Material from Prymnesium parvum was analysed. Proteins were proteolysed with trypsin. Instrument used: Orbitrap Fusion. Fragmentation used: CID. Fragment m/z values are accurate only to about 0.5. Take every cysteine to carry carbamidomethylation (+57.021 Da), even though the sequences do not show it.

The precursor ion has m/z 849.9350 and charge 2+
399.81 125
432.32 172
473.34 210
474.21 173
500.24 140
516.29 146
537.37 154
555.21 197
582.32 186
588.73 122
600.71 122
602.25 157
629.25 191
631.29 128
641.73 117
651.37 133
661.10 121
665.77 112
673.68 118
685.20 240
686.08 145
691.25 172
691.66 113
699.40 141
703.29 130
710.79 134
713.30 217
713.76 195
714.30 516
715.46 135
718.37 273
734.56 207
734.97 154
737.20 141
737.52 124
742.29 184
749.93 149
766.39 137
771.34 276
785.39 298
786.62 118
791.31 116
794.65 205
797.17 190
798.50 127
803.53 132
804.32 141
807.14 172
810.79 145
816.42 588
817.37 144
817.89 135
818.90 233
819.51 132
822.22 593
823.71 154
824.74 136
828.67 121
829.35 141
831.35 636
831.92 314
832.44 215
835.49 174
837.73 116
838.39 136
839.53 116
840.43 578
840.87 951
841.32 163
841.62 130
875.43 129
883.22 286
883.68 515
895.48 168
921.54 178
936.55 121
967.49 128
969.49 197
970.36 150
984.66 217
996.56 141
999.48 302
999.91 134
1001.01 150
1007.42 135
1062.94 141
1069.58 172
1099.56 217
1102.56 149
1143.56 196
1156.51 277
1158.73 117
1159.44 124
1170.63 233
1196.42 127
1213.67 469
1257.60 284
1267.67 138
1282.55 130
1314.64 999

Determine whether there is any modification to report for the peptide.
Modifications to report: none.

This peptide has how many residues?
The peptide has 17 residues.

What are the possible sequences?
TVAITGCTTGTGFTLAK
Est. probability: 99%

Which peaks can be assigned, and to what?
y4 = 432.32; b7 = 703.29; y14(2+) = 714.30; y7 = 737.52; b8 = 804.32; precursor-H2O(2+) = 840.87; y9 = 895.48; y10 = 996.56; b12-H2O = 1102.56; y11 = 1156.51; y12 = 1213.67; b13 = 1267.67; y13 = 1314.64

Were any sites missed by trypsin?
Zero.

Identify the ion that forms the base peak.
m/z: 1314.64 | Ion: y13 | Description: the last 13 residues (TGCTTGTGFTLAK), charge 1+

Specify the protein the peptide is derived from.
Protochlorophyllide reductase (AB1Y20_022250, A0AB34JIZ8), residues 33 to 49.